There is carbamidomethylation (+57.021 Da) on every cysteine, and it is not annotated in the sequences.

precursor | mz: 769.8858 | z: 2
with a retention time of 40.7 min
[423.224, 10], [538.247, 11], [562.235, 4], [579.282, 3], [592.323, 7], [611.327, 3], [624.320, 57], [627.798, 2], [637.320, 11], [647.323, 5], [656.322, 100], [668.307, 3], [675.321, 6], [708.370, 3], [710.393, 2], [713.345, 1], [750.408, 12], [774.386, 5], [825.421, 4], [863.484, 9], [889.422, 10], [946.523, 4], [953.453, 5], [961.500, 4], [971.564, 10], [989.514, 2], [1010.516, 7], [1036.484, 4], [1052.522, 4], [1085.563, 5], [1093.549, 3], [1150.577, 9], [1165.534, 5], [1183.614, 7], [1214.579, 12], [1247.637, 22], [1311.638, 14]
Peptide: LNPGM(ox)M(ox)LLVDFEK (secure)
Modifications: oxidation on M5 and oxidation on M6
Chemical formula: C68H111N15O21S2
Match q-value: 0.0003
Order taken from the database: F11-K13
Marked peaks:
* 656.322 = y(11)++
* 624.320 = y(11)-CH4SO++
* 1247.637 = y(11)-CH4SO
* 1311.638 = y(11)
* 750.408 = y(6)
* 1214.579 = y(10)
* 538.247 = y(4)
* 637.320 = y(5)
* 423.224 = y(3)
* 1150.577 = y(10)-CH4SO
* 863.484 = y(7)
* 1010.516 = y(8)
* 675.321 = internal PGM(ox)M(ox)LL
* 647.323 = y(11)-H2O++
* 562.235 = internal PGM(ox)M(ox)L
* 946.523 = y(8)-CH4SO
* 579.282 = y(9)++
* 713.345 = y(12)++

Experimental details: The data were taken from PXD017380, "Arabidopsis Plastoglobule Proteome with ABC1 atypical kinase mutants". The origin of the sample is Arabidopsis thaliana. Sample details: strain: Col-0; time: 2.5 weeks growth; medium: soil, 16 hour photoperiod. The protease used was trypsin. Spectra were acquired on Q Exactive.